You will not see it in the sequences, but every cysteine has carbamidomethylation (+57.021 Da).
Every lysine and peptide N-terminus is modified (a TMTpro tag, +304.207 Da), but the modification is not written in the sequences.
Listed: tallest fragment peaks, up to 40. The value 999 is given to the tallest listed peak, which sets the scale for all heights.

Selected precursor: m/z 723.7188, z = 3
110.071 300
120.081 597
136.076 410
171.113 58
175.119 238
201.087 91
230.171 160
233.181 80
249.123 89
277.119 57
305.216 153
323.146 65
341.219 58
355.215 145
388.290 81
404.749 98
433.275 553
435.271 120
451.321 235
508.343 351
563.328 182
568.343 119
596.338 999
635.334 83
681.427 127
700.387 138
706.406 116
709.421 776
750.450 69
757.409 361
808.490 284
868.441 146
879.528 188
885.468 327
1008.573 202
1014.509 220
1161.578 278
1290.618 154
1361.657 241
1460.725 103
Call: QYIVAEFEQGHQFLR
Confidence in the match: almost certain
Elemental formula: C94[13C]7H150N24[15N]2O27
Source protein: Tripartite motif-containing protein 26 (TRIM26, Q12899)
Protein positions: 186-200
Taxon: Homo sapiens
Neutral mass: 2168.135 Da
Assignments: 175.119 -> y1, 435.271 -> y3, 563.328 -> y4, 700.387 -> y5, 757.409 -> y6, 885.468 -> y7, 1014.509 -> y8, 1161.578 -> y9, 1290.618 -> y10, 1361.657 -> y11, 1460.725 -> y12, 433.275 -> b1, 596.338 -> b2, 709.421 -> b3, 808.490 -> b4, 879.528 -> b5, 1008.573 -> b6, 868.441 -> y7-17, 568.343 -> a2, 681.427 -> a3, 171.113 -> VA internal, 201.087 -> AE internal, 249.123 -> EF-28 internal, 277.119 -> EF internal, 323.146 -> QGH internal, 110.071 -> imm(H), 120.081 -> imm(F), 136.076 -> imm(Y), 305.216 -> whole tag

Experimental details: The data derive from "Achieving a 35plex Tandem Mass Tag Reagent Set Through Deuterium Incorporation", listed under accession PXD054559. The analysed material came from Homo sapiens. Conditions of this sample: material: cells. Proteolytic enzyme: trypsin. The peptide ions were fragmented by HCD.